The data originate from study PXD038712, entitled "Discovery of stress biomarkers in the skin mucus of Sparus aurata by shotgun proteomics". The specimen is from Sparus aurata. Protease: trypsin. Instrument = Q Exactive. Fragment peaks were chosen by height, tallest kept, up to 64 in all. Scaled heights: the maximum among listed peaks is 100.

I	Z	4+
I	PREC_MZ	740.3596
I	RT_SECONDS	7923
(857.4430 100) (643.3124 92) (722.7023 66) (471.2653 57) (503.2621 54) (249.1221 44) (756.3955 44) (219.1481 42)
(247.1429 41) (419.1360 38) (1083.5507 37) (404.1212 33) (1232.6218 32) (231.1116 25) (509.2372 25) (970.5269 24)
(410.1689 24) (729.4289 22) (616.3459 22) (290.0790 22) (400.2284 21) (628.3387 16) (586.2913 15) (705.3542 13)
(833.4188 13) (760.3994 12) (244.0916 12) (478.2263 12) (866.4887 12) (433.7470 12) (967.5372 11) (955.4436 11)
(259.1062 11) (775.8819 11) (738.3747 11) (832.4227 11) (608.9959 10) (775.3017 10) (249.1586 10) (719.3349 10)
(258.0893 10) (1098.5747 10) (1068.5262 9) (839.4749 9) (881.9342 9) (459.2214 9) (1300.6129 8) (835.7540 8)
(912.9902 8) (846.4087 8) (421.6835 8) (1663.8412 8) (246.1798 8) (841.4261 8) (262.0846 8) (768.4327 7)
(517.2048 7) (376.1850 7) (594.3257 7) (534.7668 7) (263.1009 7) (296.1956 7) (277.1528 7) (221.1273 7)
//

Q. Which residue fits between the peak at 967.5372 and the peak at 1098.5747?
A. A difference of 131.0375 is observed; it matches methionine (M), residue mass 131.0405.

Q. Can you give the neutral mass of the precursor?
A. 2957.409 Da, found by subtracting 1.00728 from the m/z and multiplying the difference by 4.

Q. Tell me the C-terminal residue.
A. K, lysine.

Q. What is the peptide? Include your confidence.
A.
1) EFC(+57.02)ENLPEDSREQIIMTHILPC(+57.02)VK (0.99)

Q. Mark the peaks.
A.
* 246.1798 = y2
* 249.1221 = a2
* 259.1062 = b2-H2O
* 404.1212 = C(+57.02)EN internal
* 419.1360 = b3-H2O
* 433.7470 = y7^2+
* 503.2621 = y4
* 517.2048 = C(+57.02)ENL internal
* 608.9959 = y15^3+
* 616.3459 = y5
* 722.7023 = y18^3+
* 729.4289 = y6
* 760.3994 = y19^3+
* 775.3017 = b6-H2O
* 841.4261 = y21^3+
* 866.4887 = y7
* 912.9902 = y15^2+
* 967.5372 = y8
* 1083.5507 = y18^2+
* 1098.5747 = y9
Likely also present: VFFDITIGDAPAGR (2+), giving b2 247.1429, y4 400.2284, y5 471.2653, b4 509.2372, y6 586.2913, y7 643.3124, y8 756.3955, y9 857.4430, y10 970.5269, y12 1232.6218